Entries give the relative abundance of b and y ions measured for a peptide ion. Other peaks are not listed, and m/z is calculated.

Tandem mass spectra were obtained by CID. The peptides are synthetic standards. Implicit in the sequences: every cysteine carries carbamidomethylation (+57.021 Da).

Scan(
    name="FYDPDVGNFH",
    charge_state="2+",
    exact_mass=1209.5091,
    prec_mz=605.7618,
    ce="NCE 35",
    Mz=np.array([303.145, 311.139, 393.182, 417.188, 426.166, 450.696, 474.210, 573.278, 638.246, 688.305, 737.314, 785.358, 794.336, 900.385, 1055.447, 1063.448]),
    relInt=np.array([20, 280, 30, 10, 660, 230, 200, 90, 40, 40, 150, 1000, 10, 780, 20, 20]),
    ion=["y(2)", "b(2)", "y(7)++", "y(3)", "b(3)", "y(8)++", "y(4)", "y(5)", "b(5)", "y(6)", "b(6)", "y(7)", "b(7)", "y(8)", "b(9)", "y(9)"]
)

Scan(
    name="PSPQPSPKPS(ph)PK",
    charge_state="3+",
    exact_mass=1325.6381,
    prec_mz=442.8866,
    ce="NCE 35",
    Mz=np.array([185.092, 244.166, 367.186, 410.203, 459.228, 507.256, 523.258, 542.247, 571.784, 590.774, 615.300, 636.312, 819.436, 917.449]),
    relInt=np.array([90, 10, 10, 1000, 120, 10, 190, 20, 730, 20, 100, 30, 10, 50]),
    ion=["b(2)", "y(2)", "y(6)++", "b(4)", "y(8)++", "b(5)", "y(9)++", "b(10)++", "y(10)++", "b(11)++", "y(11)++", "y(5)", "b(8)", "y(8)"]
)

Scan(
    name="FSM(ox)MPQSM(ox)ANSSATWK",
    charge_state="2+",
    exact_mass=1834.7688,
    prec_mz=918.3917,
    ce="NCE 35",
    Mz=np.array([333.192, 382.143, 434.240, 505.277, 513.184, 549.748, 592.309, 610.236, 662.304, 679.341, 727.824, 738.295, 793.384, 801.341, 825.327, 844.857, 864.421, 972.362, 1011.456, 1043.400, 1098.488, 1157.442, 1226.547, 1244.474, 1323.600, 1331.506, 1402.544, 1454.640, 1503.591, 1688.708, 1689.671]),
    relInt=np.array([50, 190, 100, 60, 120, 20, 90, 10, 310, 110, 120, 90, 110, 180, 80, 70, 280, 70, 90, 50, 190, 70, 70, 30, 1000, 30, 60, 160, 60, 10, 50]),
    ion=["y(2)", "b(3)", "y(3)", "y(4)", "b(4)", "y(10)++", "y(5)", "b(5)", "y(12)++", "y(6)", "y(13)++", "b(6)", "y(7)", "y(14)++", "b(7)", "y(15)++", "y(8)", "b(8)", "y(9)", "b(9)", "y(10)", "b(10)", "y(11)", "b(11)", "y(12)", "b(12)", "b(13)", "y(13)", "b(14)", "y(15)", "b(15)"]
)

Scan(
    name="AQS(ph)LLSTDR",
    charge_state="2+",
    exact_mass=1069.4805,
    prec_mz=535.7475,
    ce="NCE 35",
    Mz=np.array([175.119, 200.103, 290.146, 296.158, 367.101, 391.194, 478.226, 480.185, 500.229, 591.310, 593.269, 680.302, 704.394, 871.392, 896.376]),
    relInt=np.array([30, 120, 40, 30, 70, 120, 1000, 30, 50, 550, 150, 10, 160, 260, 20]),
    ion=["y(1)", "b(2)", "y(2)", "y(5)++", "b(3)", "y(3)", "y(4)", "b(4)", "y(8)++", "y(5)", "b(5)", "b(6)", "y(6)", "y(7)", "b(8)"]
)

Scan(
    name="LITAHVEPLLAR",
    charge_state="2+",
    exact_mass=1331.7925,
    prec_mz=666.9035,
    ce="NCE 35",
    Mz=np.array([227.175, 246.156, 328.223, 359.240, 399.260, 467.777, 472.324, 503.296, 536.319, 544.329, 553.819, 569.377, 610.362, 635.388, 698.420, 764.430, 797.488, 861.483, 934.547, 974.567, 1005.584, 1087.651, 1106.632, 1158.688]),
    relInt=np.array([40, 20, 50, 20, 30, 720, 20, 140, 270, 40, 1000, 590, 100, 400, 860, 240, 960, 10, 620, 30, 130, 40, 210, 50]),
    ion=["b(2)", "y(2)", "b(3)", "y(3)", "b(4)", "y(8)++", "y(4)", "y(9)++", "b(5)", "b(10)++", "y(10)++", "y(5)", "y(11)++", "b(6)", "y(6)", "b(7)", "y(7)", "b(8)", "y(8)", "b(9)", "y(9)", "b(10)", "y(10)", "b(11)"]
)

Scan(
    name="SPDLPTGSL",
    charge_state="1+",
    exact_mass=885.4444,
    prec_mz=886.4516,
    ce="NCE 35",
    Mz=np.array([300.119, 377.203, 413.203, 474.256, 510.256, 587.340, 611.304, 668.325, 702.367, 755.357, 799.420]),
    relInt=np.array([30, 10, 50, 1000, 20, 130, 50, 50, 20, 140, 20]),
    ion=["b(3)", "y(4)", "b(4)", "y(5)", "b(5)", "y(6)", "b(6)", "b(7)", "y(7)", "b(8)", "y(8)"]
)

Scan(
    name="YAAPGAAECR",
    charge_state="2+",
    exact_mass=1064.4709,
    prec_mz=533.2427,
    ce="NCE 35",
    Mz=np.array([175.119, 235.108, 303.637, 306.145, 335.150, 380.674, 403.198, 416.193, 451.711, 460.219, 464.192, 602.293, 606.266, 663.288, 731.336, 760.341, 831.378, 891.367]),
    relInt=np.array([20, 390, 20, 310, 70, 960, 20, 920, 10, 30, 60, 30, 40, 80, 30, 1000, 180, 20]),
    ion=["y(1)", "b(2)", "y(5)++", "b(3)", "y(2)", "y(7)++", "b(4)", "y(8)++", "y(9)++", "b(5)", "y(3)", "b(7)", "y(5)", "y(6)", "b(8)", "y(7)", "y(8)", "b(9)"]
)

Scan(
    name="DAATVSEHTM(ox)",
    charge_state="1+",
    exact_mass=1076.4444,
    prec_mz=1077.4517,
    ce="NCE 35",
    Mz=np.array([404.160, 533.202, 620.234, 674.299, 719.303, 811.358, 820.351, 891.388, 912.406, 962.425]),
    relInt=np.array([90, 60, 320, 30, 90, 600, 150, 120, 1000, 300]),
    ion=["y(3)", "y(4)", "y(5)", "b(7)", "y(6)", "b(8)", "y(7)", "y(8)", "b(9)", "y(9)"]
)

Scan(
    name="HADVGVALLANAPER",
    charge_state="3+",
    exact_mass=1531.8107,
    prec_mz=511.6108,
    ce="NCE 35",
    Mz=np.array([175.119, 325.666, 329.169, 382.208, 385.711, 401.214, 438.751, 442.253, 472.251, 474.269, 477.772, 531.291, 566.809, 579.289, 586.294, 605.351, 650.326, 657.331, 679.857, 763.410, 770.416, 876.494]),
    relInt=np.array([10, 60, 20, 310, 80, 390, 1000, 30, 130, 890, 20, 70, 850, 50, 430, 10, 140, 430, 20, 250, 100, 20]),
    ion=["y(1)", "b(7)++", "y(6)++", "b(8)++", "y(7)++", "y(3)", "b(9)++", "y(8)++", "y(4)", "b(10)++", "y(9)++", "b(11)++", "b(12)++", "b(6)", "y(5)", "y(12)++", "b(7)", "y(6)", "b(14)++", "b(8)", "y(7)", "b(9)"]
)

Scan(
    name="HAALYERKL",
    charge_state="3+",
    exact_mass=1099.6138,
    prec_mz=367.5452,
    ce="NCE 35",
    Mz=np.array([132.102, 140.574, 197.116, 209.103, 260.197, 273.174, 278.648, 280.140, 343.169, 354.706, 393.224, 411.248, 416.298, 421.219, 446.766, 482.285, 485.267, 545.341, 556.288, 685.330, 708.404]),
    relInt=np.array([151, 15, 15, 1000, 45, 61, 30, 318, 15, 227, 803, 182, 197, 91, 545, 803, 879, 409, 151, 182, 197]),
    ion=["y(1)", "b(3)++", "b(4)++", "b(2)", "y(2)", "y(4)++", "b(5)++", "b(3)", "b(6)++", "y(5)++", "b(4)", "y(6)++", "y(3)", "b(7)++", "y(7)++", "y(8)++", "b(8)++", "y(4)", "b(5)", "b(6)", "y(5)"]
)